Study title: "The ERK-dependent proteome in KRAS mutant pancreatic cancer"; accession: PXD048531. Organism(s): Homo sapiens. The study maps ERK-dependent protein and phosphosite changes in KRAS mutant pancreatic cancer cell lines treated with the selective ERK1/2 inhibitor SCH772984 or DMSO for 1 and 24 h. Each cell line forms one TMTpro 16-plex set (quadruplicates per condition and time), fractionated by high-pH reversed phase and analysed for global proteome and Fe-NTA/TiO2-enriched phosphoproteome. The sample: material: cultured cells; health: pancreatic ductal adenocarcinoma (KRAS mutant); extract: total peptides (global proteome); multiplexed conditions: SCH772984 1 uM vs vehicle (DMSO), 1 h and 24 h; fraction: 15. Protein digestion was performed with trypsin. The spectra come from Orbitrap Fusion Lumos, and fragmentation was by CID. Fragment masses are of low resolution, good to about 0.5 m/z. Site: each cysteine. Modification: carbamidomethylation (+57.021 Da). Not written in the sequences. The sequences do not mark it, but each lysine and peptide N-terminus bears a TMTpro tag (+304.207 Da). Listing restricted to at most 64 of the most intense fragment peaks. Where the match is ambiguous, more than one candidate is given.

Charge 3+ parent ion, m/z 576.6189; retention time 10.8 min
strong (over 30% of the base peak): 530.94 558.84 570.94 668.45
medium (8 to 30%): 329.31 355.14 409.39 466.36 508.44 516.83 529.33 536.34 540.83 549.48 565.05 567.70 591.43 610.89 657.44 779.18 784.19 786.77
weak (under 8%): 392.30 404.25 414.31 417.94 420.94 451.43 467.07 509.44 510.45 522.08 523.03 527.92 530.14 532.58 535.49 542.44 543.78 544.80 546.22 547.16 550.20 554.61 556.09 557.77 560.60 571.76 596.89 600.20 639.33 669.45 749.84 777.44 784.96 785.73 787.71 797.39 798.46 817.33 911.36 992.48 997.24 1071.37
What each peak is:
  451.43 y_1 +K
  508.44 y_2 +G
  668.45 y_3 +C
  797.39 y_4 +E
  536.34 y_6++ +CN
  392.30 b_1 +S
  529.33 b_2 +H
  657.44 b_3 +Q
  329.31 b_3++
  409.39 b_4++ +C
  466.36 b_5++ +N
  530.94 b_6++ +E
  610.89 b_7++ +C
  591.43 y_7-H2O++
  570.94 precursor-H2O+++
  509.44 y_2 iso1
  530.14 b_2 iso1
  669.45 y_3 iso1
  798.46 y_4 iso1
ID: SHQCNECGK
Chance of being right: 99%
Next best: none in contention
Mass error: -1.6 ppm | Cleavages seen: 8 of 8 | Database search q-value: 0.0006 | Species: Homo sapiens | Measured neutral mass: 1726.835 Da | Stretches of unproven order: none